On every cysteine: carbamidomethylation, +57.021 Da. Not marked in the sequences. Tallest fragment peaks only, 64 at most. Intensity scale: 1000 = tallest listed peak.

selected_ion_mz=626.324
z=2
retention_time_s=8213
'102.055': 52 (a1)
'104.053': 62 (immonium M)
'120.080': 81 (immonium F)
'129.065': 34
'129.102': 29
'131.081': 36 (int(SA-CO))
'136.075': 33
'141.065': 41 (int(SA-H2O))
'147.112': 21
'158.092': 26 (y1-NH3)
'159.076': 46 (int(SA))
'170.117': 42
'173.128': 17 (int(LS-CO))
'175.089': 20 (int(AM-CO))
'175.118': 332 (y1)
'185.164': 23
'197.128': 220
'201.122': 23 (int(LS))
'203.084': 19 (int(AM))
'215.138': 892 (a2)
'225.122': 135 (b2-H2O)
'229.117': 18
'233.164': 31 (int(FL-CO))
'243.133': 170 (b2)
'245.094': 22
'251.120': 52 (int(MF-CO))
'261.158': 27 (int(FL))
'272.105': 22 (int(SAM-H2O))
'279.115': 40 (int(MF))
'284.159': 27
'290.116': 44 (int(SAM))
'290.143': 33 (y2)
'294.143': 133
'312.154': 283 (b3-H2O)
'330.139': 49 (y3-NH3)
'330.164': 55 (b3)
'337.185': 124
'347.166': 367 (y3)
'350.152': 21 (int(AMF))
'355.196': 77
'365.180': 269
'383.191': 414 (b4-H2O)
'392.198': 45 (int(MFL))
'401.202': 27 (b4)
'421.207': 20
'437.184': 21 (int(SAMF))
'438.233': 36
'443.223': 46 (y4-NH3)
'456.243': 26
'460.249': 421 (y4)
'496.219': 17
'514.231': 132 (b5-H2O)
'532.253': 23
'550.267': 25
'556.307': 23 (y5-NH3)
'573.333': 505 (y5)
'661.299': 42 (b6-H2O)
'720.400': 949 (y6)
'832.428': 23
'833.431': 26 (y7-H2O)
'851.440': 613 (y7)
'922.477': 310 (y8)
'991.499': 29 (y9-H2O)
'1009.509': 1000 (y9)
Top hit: ELSAMFLLGDR
Assignment confidence: 0.99
Alternative assignments: none found
Chemical formula: C55H90N14O17S | Calculated mass: 1250.6329 Da | Matched intensity: 86% | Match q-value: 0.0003 | Neutral mass: 1250.633 Da

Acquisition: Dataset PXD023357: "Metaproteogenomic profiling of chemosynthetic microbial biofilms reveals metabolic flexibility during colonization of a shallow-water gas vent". Sample conditions: organism: microbial mat metagenome (Epsilon- and Gammaproteobacteria); material: filamentous microbial biofilm; setting: shallow-water marine gas vent, about 3 m depth; extract: total protein, Laemmli buffer and urea, in-gel trypsin digest; method: label-free nanoLC-MS/MS, C18, Q Exactive HF, data-dependent acquisition. Enzyme: trypsin.